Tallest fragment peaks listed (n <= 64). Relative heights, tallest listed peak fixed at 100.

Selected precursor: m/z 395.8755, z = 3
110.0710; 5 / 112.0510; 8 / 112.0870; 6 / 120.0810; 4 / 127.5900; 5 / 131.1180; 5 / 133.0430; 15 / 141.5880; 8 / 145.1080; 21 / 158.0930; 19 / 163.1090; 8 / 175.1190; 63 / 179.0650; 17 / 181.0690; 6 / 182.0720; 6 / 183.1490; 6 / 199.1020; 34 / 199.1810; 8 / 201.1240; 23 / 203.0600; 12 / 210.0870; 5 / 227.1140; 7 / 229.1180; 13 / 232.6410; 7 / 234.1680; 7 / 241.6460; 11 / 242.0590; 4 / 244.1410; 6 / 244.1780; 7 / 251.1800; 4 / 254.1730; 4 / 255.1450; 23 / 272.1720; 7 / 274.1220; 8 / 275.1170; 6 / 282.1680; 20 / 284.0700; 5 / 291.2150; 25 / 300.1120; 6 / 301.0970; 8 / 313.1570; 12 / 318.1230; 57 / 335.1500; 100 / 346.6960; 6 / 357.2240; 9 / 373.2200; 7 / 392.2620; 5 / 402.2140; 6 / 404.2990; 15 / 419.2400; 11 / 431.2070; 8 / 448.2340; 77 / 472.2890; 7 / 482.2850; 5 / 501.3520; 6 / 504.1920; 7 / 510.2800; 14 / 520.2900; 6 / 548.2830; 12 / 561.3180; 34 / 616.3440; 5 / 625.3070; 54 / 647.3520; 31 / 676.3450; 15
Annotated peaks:
- y1+ +R, 175.1190
- y2+ +C[+57.0215], 335.1500
- y3+ +I, 448.2340
- y4+ +L, 561.3180
- y5+ +D, 676.3450
- b1+ +[+144.1021]-H, 282.1680
- b1++, 141.5880
- b2++ +D, 199.1020
- b3+ +L, 510.2800
- b4+ +D, 625.3070
- b4++, 313.1570
- y1-NH3+, 158.0930
- y2-NH3+, 318.1230
- y3-NH3+, 431.2070
- a1+, 254.1730
- a3+, 482.2850
- int(DL-CO), 201.1240
- int(DL), 229.1180
- int(IC[+57.0215]), 274.1220
- imm(H), 110.0710
- imm(R-NH3), 112.0870
- imm(C(cam)), 133.0430
- cleaved tag, 145.1080
Candidate: [+144.1021]-HDLDLIC[+57.0215]R, probability 99%
Formula: C47[13C]3H84N15[15N]O15S
Theoretical neutral mass: 1184.6094 Da
Measured neutral mass: 1184.605 Da
Residues whose order the peaks leave open: none

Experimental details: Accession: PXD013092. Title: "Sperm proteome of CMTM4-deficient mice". The sample was prepared from Mus musculus. Sample details: material: sperm; itraq mix: Cmtm4 knockout and wild type. Proteins were proteolysed with trypsin. The mass spectrometer was Q Exactive.